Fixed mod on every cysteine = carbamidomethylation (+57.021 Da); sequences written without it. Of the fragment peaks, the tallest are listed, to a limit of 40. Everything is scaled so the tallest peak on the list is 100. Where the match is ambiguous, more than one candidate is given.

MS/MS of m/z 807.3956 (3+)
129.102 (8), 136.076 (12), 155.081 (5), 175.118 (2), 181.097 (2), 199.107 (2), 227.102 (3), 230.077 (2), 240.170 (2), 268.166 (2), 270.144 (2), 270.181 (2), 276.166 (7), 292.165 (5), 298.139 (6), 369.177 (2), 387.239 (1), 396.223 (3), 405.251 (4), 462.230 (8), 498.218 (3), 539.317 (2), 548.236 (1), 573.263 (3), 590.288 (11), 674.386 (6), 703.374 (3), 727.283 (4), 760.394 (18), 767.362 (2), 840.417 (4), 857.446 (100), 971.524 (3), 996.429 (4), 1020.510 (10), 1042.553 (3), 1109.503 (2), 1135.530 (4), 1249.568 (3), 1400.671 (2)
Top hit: YKLPTAPEAAENDYPGIQGETR (99%)
Cleavages seen: 15 of 21
Observed mass: 2419.165 Da
Peak identities: 136.076 immonium Y; 155.081 PG internal; 175.118 y1; 181.097 PT-18 internal; 199.107 PT internal; 227.102 PE internal; 230.077 ND internal; 268.166 PGI internal; 270.144 PTA internal; 276.166 y2; 292.165 b2; 298.139 APE internal; 369.177 APEA internal; 387.239 b3-18; 396.223 PGIQ internal; 405.251 b3; 462.230 y4; 498.218 PEAAE internal; 573.263 y5-17; 590.288 y5; 674.386 b6; 703.374 y6; 760.394 y7; 840.417 y8-17; 857.446 y8; 971.524 b9; 1020.510 y9; 1042.553 b10; 1135.530 y10; 1249.568 y11; 1400.671 b13

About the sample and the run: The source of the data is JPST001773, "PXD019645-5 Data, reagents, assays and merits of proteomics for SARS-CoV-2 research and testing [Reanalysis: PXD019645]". Digestion enzyme: trypsin. The instrument in this experiment was Orbitrap Fusion Lumos.